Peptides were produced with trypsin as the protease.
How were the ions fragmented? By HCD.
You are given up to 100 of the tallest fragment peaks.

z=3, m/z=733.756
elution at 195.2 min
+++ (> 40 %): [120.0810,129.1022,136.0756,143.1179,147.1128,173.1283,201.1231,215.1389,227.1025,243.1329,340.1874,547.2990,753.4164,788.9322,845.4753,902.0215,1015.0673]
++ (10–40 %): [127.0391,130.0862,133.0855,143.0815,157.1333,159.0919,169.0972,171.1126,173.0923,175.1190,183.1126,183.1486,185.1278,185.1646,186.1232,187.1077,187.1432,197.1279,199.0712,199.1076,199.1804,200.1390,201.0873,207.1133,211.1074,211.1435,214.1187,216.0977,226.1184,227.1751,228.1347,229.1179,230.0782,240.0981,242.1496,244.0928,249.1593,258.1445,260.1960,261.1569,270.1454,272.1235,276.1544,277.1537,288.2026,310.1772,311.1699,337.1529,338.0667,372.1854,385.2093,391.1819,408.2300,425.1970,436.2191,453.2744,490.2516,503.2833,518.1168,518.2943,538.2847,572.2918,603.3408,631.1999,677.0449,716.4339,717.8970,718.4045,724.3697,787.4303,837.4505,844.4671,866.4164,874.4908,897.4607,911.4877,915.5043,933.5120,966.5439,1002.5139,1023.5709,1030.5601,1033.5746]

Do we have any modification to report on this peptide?
No reportable modification.

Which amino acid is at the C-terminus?
R, arginine.

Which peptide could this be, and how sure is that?
1. AVPEILAAGGRYDLLIPQFR, probability 90%

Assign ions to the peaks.
120.08	F immonium
136.08	Y immonium
143.12	a2
171.11	b2
175.12	y1
340.19	internal PEI
453.27	internal PEIL
547.30	y4
677.04	y18+++
717.90	y12++
718.40	y12++ iso1
753.42	y13++
788.93	y14++
845.48	y15++
902.02	y16++
966.54	y17++
1015.07	y18++